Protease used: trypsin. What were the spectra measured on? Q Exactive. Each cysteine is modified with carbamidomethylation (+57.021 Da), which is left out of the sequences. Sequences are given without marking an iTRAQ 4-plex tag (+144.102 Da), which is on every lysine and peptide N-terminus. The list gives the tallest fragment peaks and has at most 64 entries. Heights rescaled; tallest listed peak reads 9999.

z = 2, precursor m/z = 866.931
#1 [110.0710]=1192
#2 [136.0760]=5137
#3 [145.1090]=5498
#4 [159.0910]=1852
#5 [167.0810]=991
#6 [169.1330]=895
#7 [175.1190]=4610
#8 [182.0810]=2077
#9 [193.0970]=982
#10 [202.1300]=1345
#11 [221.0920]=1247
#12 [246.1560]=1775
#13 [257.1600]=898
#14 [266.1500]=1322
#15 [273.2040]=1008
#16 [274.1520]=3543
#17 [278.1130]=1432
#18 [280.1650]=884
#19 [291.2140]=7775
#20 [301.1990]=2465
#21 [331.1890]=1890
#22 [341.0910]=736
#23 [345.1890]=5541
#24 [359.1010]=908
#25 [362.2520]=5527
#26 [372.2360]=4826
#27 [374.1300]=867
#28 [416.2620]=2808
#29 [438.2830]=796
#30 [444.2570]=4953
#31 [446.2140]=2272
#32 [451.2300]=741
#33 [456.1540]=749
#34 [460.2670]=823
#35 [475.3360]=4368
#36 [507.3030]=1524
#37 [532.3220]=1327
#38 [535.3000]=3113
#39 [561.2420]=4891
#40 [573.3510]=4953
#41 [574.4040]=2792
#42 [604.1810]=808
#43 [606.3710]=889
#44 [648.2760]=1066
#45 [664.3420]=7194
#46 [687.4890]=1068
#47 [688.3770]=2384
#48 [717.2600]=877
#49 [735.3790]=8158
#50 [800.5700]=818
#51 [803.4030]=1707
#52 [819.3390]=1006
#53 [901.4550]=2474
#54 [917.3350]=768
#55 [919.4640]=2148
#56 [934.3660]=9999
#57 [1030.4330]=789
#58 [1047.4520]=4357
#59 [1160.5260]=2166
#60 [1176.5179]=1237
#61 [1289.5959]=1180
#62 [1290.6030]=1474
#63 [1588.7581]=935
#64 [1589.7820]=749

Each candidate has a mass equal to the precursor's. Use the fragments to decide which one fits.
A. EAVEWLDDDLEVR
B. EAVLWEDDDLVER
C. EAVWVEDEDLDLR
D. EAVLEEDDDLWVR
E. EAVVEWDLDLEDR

Choice D, EAVLEEDDDLWVR. Matched fragment ions of the b and y series: 5 for A, 6 for B, 5 for C, 10 for D and 5 for E.

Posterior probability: 99%
Fragment annotation: 175.1190 = y1; 460.2670 = y3; 573.3510 = y4; 688.3770 = y5; 803.4030 = y6; 1176.5179 = y9; 1289.5959 = y10; 274.1520 = b1; 345.1890 = b2; 444.2570 = b3; 257.1600 = y2-17; 246.1560 = a1; 416.2620 = a3; 159.0910 = immonium W; 145.1090 = tag ion; 1290.6030 = y10 isotope